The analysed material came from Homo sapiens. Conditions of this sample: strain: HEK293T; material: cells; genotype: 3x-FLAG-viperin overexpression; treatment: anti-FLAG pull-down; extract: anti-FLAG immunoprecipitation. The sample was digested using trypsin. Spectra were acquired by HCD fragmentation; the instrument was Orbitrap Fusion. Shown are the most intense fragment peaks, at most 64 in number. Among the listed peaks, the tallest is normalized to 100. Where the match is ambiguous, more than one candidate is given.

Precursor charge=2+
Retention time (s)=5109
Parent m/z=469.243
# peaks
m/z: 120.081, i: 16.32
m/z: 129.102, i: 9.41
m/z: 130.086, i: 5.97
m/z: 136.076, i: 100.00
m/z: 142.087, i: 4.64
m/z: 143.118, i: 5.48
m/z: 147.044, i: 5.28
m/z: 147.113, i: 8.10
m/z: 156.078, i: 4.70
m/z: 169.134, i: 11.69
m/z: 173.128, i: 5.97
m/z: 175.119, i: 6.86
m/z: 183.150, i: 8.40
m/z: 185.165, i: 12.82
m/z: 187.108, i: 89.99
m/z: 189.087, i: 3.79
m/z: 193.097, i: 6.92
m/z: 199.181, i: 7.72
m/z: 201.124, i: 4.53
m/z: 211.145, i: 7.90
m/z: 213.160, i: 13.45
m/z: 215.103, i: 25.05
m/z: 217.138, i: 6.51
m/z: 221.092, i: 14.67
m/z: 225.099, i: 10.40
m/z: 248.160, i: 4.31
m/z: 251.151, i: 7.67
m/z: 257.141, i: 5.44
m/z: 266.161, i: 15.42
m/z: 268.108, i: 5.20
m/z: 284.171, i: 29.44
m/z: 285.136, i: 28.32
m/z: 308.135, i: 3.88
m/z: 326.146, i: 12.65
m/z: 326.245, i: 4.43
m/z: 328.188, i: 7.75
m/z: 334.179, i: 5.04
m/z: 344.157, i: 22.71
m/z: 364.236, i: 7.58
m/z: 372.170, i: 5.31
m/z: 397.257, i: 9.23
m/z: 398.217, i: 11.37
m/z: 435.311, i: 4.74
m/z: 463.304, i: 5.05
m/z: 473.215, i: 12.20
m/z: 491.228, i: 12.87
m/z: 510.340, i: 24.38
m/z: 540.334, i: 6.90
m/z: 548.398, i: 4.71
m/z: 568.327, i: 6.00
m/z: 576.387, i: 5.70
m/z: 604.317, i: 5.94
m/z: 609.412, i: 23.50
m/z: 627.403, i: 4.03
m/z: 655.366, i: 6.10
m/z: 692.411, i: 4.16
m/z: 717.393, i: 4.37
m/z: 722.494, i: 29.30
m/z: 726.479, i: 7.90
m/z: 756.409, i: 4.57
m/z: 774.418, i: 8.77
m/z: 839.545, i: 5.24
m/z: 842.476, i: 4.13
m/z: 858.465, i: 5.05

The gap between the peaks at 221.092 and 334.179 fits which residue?
The difference is 113.087, which corresponds to leucine or isoleucine (L/I), residue mass 113.084.

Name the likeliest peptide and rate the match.
YGLIFHST (0.99)

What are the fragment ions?
344.157,y3+
491.228,y4+
604.317,y5+
717.393,y6+
774.418,y7+
221.092,b2+
334.179,b3+
189.087,y2-H2O+
326.146,y3-H2O+
473.215,y4-H2O+
756.409,y7-H2O+
193.097,a2+
372.170,internal FHS
120.081,imm(F)
136.076,imm(Y)

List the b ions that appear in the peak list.
b2 and b3.

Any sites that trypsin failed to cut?
None were missed.